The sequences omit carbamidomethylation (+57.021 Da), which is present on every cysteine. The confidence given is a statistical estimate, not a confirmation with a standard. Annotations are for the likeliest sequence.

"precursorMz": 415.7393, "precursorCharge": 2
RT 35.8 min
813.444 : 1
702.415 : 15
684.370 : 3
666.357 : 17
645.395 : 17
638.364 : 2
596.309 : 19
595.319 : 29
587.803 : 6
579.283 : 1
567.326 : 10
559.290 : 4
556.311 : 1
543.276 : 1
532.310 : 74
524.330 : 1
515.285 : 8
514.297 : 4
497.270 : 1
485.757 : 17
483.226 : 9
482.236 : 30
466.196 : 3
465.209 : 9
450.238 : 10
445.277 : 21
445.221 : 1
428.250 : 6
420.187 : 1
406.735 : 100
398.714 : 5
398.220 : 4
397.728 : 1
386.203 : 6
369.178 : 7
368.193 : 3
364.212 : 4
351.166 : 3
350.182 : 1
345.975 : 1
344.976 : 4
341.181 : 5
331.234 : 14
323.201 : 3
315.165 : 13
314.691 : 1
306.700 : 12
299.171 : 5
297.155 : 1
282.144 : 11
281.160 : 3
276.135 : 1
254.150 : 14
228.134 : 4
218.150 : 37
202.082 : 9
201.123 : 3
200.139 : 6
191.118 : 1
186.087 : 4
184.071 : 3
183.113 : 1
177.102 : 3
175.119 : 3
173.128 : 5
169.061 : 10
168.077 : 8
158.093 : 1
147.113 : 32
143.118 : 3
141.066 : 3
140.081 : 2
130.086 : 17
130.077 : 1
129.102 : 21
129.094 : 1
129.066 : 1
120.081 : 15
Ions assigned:
129.102 → y1-H2O
130.086 → y1-NH3
147.113 → y1
158.093 → a2
168.077 → b2-H2O
169.061 → b2-NH3
184.071 → internal SN-H2O
186.087 → b2
200.139 → y2-H2O
201.123 → y2-NH3
202.082 → internal SN
218.150 → y2
228.134 → internal NL
281.160 → b3-H2O
282.144 → b3-NH3
297.155 → internal LSN-H2O
299.171 → b3
315.165 → internal LSN
323.201 → y6^2
331.234 → y3
368.193 → b4-H2O
369.178 → b4-NH3
386.203 → b4
406.735 → precursor-H2O^2
428.250 → y4-NH3
445.277 → y4
482.236 → b5-H2O
514.297 → y5-H2O
515.285 → y5-NH3
532.310 → y5
595.319 → b6-H2O
596.309 → b6-NH3
645.395 → y6
666.357 → b7-H2O
684.370 → b7
702.415 → y7
Interpretation: QGLSNLAK
Assignment confidence: 99%
Modified residues: none
Calculated monoisotopic mass: 829.4658 Da
Mass error: -2.1 ppm
Bond coverage: 7 of 7
Precursor neutral mass: 829.464 Da
Residues the ladder does not order: none

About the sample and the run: Derived from Homo sapiens. The experiment used HCD for fragmentation.